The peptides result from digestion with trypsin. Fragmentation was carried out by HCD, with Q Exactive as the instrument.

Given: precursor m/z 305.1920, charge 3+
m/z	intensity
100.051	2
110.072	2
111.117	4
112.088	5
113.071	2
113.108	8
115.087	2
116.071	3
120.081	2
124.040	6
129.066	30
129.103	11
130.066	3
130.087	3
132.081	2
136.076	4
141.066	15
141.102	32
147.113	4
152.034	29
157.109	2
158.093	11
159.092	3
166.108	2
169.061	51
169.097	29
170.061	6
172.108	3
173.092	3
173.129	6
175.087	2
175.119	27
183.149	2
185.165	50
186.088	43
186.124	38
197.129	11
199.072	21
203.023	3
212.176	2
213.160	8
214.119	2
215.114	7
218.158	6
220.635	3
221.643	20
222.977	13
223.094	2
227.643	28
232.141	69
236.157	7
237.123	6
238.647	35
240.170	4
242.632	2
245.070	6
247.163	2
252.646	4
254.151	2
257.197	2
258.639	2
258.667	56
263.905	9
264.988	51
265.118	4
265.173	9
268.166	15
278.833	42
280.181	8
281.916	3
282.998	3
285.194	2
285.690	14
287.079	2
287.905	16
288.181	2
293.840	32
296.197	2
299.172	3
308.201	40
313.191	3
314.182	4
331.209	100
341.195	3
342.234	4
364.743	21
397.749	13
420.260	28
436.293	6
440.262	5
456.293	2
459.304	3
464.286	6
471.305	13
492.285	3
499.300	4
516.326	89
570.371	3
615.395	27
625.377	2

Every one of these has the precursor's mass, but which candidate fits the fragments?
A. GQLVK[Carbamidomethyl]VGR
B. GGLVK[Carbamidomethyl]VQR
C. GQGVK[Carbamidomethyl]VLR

Select A (GQLVK[Carbamidomethyl]VGR). Matching the b and y ions to the spectrum gives 11 for A, 1 for B and 3 for C.

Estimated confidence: highly likely, 90%
Matched peaks:
175.12 → y1
232.14 → y2
331.21 → y3
166.11 → y3^2
516.33 → y4
258.67 → y4^2
615.40 → y5
308.20 → y5^2
364.74 → y6^2
186.09 → b2
299.17 → b3
157.11 → y1-18
215.11 → y2-17
314.18 → y3-17
499.30 → y4-17
420.26 → y7-17^2
169.06 → b2-17
158.09 → a2
185.17 → internal LV-28
213.16 → internal LV
257.20 → internal VK[Carbamidomethyl]-28
285.19 → internal VK[Carbamidomethyl]
112.09 → imm R-17